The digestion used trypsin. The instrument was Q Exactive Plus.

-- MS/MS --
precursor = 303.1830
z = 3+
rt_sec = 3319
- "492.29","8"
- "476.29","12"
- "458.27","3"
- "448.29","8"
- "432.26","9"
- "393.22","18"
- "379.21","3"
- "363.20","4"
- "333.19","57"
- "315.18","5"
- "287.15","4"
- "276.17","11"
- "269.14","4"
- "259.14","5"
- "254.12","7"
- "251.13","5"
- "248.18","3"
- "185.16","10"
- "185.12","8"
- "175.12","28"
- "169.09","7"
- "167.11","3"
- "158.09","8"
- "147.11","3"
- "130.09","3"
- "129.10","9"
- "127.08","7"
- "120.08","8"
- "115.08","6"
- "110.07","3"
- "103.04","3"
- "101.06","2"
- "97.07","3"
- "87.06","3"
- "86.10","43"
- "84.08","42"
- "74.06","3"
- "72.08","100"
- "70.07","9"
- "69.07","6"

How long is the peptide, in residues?
Residues: 8.

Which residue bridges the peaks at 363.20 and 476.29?
The gap is 113.09, which matches leucine or isoleucine (L/I), residue mass 113.08.

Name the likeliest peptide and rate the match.
KFSIVGTR, probability 98%

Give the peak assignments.
72.08 -> imm(V), 74.06 -> imm(T), 84.08 -> imm(K-NH3), 86.10 -> imm(L/I), 120.08 -> imm(F), 158.09 -> y1-NH3, 175.12 -> y1, 248.18 -> a2, 259.14 -> b2-NH3, 276.17 -> b2, 315.18 -> y3-H2O, 333.19 -> y3, 363.20 -> b3, 432.26 -> y4, 448.29 -> a4, 458.27 -> b4-H2O, 476.29 -> b4

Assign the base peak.
That's imm(V) at m/z 72.08, in other words the immonium ion of valine.

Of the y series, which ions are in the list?
y1, y3 and y4.

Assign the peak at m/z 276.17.
m/z 276.17, ion b2, the first 2 residues (KF), charge 1+.